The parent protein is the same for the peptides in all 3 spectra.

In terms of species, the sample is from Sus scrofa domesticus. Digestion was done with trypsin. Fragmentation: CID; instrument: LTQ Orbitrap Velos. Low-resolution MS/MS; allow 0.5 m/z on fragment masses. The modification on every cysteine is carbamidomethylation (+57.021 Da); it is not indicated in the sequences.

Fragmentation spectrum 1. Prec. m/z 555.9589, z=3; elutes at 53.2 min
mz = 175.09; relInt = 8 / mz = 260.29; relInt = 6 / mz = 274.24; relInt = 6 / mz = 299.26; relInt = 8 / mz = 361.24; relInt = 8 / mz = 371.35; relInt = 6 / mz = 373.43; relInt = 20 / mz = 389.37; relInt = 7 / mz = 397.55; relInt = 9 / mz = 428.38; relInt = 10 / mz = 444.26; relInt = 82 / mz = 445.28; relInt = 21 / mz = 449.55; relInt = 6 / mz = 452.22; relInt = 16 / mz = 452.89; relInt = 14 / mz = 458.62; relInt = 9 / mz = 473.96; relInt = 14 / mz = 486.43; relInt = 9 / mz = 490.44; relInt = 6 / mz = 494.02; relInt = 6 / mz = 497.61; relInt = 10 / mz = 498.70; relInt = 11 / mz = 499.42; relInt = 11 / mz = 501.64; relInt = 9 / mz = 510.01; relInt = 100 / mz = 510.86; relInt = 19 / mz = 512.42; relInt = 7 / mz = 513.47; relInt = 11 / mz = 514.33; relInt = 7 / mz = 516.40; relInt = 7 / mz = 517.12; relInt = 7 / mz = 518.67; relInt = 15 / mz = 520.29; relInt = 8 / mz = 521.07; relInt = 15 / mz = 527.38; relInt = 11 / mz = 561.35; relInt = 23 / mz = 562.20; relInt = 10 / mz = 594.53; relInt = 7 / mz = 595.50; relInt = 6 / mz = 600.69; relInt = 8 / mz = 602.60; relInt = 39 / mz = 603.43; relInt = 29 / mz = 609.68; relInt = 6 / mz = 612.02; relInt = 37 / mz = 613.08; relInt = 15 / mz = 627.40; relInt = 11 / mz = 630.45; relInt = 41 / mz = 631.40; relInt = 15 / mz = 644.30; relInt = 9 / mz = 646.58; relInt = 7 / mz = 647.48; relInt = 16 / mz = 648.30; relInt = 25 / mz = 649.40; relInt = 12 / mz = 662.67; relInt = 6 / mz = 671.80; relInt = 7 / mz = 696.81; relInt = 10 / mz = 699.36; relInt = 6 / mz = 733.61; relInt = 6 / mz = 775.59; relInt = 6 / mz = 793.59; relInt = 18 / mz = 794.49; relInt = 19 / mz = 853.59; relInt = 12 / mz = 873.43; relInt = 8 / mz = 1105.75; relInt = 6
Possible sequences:
#1 LSCSLSPQYSVAVVR (confident)
Ions assigned: 175.09 is y1, 274.24 is y2, 361.24 is b3, 373.43 is y3 or b7 2+, 397.55 is y7 2+, 428.38 is b8-H2O 2+, 444.26 is y4, 445.28 is y4 iso1, 510.01 is y9 2+, 518.67 is b9 2+, 561.35 is b5, 562.20 is b5 iso1, 602.60 is b11-H2O 2+, 612.02 is b11 2+, 630.45 is y6, 631.40 is y6 iso1, 647.48 is b12 2+, 648.30 is b6, 649.40 is b6 iso1, 696.81 is b13 2+, 733.61 is y13 2+, 775.59 is y7-H2O, 793.59 is y7, 873.43 is b8, 1105.75 is y10

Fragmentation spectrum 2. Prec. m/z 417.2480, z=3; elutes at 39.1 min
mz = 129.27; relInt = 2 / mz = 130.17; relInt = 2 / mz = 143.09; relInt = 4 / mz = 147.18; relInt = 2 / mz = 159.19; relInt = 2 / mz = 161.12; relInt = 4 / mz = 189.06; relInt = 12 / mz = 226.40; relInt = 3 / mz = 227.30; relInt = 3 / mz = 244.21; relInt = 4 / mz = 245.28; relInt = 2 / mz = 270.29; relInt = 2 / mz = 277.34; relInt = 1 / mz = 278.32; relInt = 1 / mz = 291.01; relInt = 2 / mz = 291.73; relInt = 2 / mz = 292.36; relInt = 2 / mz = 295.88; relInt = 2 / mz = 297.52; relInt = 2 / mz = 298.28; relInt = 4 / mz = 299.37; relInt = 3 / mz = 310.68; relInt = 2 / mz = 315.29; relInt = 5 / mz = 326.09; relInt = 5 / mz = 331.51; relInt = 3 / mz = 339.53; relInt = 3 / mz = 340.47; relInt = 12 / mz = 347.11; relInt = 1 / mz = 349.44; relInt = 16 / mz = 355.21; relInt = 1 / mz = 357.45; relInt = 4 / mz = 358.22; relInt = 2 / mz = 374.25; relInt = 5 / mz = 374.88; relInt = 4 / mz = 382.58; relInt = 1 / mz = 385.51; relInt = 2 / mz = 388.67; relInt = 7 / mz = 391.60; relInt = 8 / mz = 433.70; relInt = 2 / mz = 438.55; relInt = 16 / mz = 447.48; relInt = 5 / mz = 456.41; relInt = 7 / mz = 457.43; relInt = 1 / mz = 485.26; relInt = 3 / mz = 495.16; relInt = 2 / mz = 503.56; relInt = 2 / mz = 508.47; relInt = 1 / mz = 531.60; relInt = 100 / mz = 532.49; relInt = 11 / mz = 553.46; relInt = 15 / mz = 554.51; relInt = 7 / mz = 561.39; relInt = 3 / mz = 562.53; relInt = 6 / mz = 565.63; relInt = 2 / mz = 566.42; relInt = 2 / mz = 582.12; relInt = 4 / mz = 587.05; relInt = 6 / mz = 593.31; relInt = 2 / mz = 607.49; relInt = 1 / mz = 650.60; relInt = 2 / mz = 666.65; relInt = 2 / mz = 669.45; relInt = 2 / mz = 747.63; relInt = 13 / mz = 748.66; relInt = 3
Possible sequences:
#1 STWKPPPVIPK (confident)
Ions assigned: 161.12 is a2, 189.06 is b2, 244.21 is y2, 340.47 is b6-H2O 2+ or y3-NH3, 349.44 is b6 2+, 357.45 is y3, 438.55 is y8 2+ or b8-H2O 2+, 447.48 is b8 2+, 456.41 is y4, 457.43 is y4 iso1, 531.60 is y9 2+, 553.46 is y5, 554.51 is y5 iso1, 582.12 is y10 2+, 747.63 is y7, 748.66 is y7 iso1

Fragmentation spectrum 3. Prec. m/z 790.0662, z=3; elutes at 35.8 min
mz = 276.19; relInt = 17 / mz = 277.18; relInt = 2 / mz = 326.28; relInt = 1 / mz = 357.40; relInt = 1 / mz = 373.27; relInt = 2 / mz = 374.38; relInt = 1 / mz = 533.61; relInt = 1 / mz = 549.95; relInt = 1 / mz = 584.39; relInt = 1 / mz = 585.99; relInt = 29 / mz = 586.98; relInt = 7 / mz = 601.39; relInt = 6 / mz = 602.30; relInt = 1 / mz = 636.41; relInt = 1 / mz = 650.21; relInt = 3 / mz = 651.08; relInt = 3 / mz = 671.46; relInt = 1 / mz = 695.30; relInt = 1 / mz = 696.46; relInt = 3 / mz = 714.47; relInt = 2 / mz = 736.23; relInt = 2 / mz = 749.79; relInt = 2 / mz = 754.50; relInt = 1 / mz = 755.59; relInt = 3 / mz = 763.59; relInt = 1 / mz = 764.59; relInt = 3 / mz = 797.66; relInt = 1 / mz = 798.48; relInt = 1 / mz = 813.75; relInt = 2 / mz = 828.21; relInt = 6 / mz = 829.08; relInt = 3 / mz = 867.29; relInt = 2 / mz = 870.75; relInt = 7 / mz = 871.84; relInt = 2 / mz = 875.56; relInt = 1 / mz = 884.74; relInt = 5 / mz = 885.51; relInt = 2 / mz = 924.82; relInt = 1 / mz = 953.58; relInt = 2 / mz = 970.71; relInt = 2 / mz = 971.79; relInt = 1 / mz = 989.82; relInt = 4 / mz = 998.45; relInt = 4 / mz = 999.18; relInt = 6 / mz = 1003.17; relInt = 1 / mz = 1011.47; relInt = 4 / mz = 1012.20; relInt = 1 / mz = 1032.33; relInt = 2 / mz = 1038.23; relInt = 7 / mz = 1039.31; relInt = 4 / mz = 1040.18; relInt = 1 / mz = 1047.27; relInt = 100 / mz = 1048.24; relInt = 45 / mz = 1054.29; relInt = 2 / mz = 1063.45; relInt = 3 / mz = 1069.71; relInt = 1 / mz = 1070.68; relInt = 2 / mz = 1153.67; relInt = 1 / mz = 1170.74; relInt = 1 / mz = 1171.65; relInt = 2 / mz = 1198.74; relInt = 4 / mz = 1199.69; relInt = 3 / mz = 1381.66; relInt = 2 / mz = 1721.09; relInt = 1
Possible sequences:
#1 SREPSRPSASDEVQQIPLDTR (confident)
Ions assigned: 276.19 is y2, 585.99 is b11 2+, 601.39 is y5, 602.30 is y5 iso1, 650.21 is b12 2+, 714.47 is y6, 828.21 is b15 2+, 884.74 is b16 2+, 970.71 is y8, 971.79 is y8 iso1, 998.45 is y18 2+, 1038.23 is b19-H2O 2+, 1047.27 is b19 2+, 1063.45 is y19 2+, 1198.74 is y10, 1199.69 is y10 iso1

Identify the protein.
Radial spoke head 6 homolog A (RSPH6A, A0A287AGL6).

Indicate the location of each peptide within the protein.
SREPSRPSASDEVQQIPLDTR (31-51), STWKPPPVIPK (414-424), LSCSLSPQYSVAVVR (619-633).

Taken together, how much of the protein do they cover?
Coverage 6% (47/725 residues).